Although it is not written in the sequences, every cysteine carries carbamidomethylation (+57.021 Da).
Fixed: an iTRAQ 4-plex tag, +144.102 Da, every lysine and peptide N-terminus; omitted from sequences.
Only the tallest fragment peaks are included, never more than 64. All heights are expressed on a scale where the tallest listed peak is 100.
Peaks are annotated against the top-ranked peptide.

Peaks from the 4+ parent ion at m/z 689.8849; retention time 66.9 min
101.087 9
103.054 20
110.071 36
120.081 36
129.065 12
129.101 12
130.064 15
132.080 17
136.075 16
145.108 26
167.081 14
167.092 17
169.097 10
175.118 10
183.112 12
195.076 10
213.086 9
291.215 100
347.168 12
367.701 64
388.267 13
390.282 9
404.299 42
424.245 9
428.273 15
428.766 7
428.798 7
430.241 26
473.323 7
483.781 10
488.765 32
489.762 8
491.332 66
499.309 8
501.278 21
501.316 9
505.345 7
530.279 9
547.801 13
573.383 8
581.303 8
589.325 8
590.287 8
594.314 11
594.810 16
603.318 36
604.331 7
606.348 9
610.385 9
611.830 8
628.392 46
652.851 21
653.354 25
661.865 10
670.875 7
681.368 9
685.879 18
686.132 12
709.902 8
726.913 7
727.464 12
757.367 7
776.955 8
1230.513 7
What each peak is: y1 (291.22), y2 (404.30), y3 (491.33), y4 (628.39), y5 (727.46), y9 2+ (606.35), y11 2+ (726.91), b2 (347.17), b4 2+ (367.70), b5 2+ (424.25), b6 2+ (488.77), b8 2+ (603.32), b9 2+ (652.85), y3-H2O (473.32), y4-H2O (610.39), y7-H2O 2+ (483.78), y10-NH3 2+ (661.87), b7-H2O 2+ (530.28), b8-H2O 2+ (594.31), b8-NH3 2+ (594.81), int. KDL (501.32), imm H (110.07), whole tag (145.11), b9 2+ isotope (653.35)
Rank 1: SDKDLETQVIQLNEQVHSLK
Posterior probability: 0.99
Next best: none
Monoisotopic mass: 2755.5081 Da | Precursor error: +0.9 ppm | Bonds covered: 12 of 19 | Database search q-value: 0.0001 | Observed mass: 2755.510 Da

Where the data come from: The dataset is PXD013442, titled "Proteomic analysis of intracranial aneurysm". This sample is of Homo sapiens origin. Proteolysis: trypsin. Instrument: LTQ Orbitrap (fragmentation by HCD).